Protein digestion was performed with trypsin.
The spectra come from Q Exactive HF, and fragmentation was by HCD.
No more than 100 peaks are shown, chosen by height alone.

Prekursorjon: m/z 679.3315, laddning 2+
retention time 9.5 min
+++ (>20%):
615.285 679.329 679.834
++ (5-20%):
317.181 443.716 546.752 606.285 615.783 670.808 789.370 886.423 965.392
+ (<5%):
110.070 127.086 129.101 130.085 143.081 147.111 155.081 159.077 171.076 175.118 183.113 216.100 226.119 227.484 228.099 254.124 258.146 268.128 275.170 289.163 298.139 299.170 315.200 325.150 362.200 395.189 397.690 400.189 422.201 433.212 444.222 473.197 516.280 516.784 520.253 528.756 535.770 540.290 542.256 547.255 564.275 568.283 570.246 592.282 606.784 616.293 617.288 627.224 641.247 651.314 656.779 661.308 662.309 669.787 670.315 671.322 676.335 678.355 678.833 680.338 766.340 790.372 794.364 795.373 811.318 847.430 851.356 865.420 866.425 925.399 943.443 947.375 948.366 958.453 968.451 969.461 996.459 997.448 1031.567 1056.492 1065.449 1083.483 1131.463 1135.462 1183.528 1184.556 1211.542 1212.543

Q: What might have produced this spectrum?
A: NREPAPEAMSQK, firm

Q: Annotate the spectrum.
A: prec++ at 679.329, prec++ isotope at 679.834, b11++ at 606.285, prec-NH3++ at 670.808, b5 at 568.283, b8 at 865.420, b7 at 794.364, b11++ isotope at 606.784, b9 at 996.459, b10 at 1083.483, y1-H2O at 129.101, y1 at 147.111, a9 at 968.451, y2-NH3 at 258.146, b8++ at 433.212, y3 at 362.200, prec-H2O++ at 670.315, internal EPAP at 395.189, y1-NH3 at 130.085, prec++ 2nd isotope at 680.338, b7++ at 397.690, b8 isotope at 866.425, y5 at 564.275, a9 isotope at 969.461, b11 at 1211.542, b7 isotope at 795.373, b11 isotope at 1212.543, y8-H2O++ at 422.201, internal EPA at 298.139, b2-NH3 at 254.124, y9 at 958.453, b10++ at 542.256, y2 at 275.170, b3 at 400.189